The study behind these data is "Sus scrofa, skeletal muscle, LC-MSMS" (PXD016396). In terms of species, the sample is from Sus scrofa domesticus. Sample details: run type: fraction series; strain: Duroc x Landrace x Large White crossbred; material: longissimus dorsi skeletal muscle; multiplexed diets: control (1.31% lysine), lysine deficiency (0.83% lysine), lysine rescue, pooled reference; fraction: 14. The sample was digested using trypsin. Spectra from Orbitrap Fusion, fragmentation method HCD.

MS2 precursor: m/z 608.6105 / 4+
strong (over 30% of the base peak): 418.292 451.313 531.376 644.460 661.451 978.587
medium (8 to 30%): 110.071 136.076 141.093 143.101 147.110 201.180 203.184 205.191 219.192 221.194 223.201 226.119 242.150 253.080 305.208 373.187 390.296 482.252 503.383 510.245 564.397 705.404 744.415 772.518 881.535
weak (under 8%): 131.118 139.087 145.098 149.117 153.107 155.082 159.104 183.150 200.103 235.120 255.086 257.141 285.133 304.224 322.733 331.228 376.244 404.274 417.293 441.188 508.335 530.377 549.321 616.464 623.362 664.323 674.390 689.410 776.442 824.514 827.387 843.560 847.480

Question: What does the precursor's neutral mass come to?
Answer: Subtract 1.00728 from the m/z and multiply the result by 4: 2430.413 Da.

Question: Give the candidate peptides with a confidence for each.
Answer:
1. [iTRAQ8plex]-LLLQATPQFHPGYPLK[iTRAQ8plex] [99%]

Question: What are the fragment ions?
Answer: 110.071 (H immonium), 136.076 (Y immonium), 155.082 (PG internal), 200.103 (QA internal), 226.119 (PQ internal), 242.150 (LQ internal), 285.133 (FH internal), 331.228 (y3^2), 373.187 (PQF internal), 390.296 (a1), 418.292 (b1), 451.313 (y1), 503.383 (a2), 510.245 (PQFH internal), 531.376 (b2), 564.397 (y2), 616.464 (a3), 644.460 (b3), 661.451 (y3), 744.415 (y10^2), 772.518 (b4), 824.514 (y4), 843.560 (b5), 881.535 (y5), 978.587 (y6)

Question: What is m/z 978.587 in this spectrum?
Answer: Peak at m/z 978.587, assigned y6: the last 6 residues (PGYPLK), charge 1+.